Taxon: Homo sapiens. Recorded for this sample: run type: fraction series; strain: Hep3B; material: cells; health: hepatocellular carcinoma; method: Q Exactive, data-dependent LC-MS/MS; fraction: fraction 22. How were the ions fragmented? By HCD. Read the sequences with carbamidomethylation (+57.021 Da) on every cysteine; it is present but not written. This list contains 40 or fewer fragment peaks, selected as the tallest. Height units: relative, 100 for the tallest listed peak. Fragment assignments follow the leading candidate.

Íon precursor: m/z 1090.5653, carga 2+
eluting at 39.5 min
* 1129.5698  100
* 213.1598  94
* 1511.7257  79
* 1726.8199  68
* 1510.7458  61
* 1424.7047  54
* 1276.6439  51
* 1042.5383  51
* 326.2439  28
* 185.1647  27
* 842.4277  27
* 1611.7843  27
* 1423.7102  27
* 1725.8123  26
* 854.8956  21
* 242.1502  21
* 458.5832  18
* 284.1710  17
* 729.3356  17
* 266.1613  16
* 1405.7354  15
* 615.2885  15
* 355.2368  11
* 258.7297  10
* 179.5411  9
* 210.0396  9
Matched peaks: [(1129.57, "y10"), (213.16, "b2"), (1726.82, "y15 13C"), (1510.75, "y13"), (1424.70, "y12 13C"), (1276.64, "y11"), (1042.54, "y9"), (326.24, "b3"), (185.16, "a2"), (842.43, "y7"), (1611.78, "y14"), (1423.71, "y12"), (1725.81, "y15"), (854.90, "y15-NH3++"), (242.15, "int LQ"), (284.17, "y2"), (729.34, "y6"), (266.16, "y2-H2O"), (615.29, "y5"), (355.24, "int LLQ")]
Suggested sequence: VLLQNTSFFSSLLNEMAHK at M+1
Reliability: 0.90
Runners-up: nothing close
Theoretical neutral mass: 2178.1143 Da; Intensity explained: 84%; Backbone bonds with an ion: 13 of 18; Source protein: Importin-11 (IPO11, Q9UI26); Position in protein: 798-816; Protein's organism: Homo sapiens; Measured neutral mass: 2179.116 Da (M+1 peak)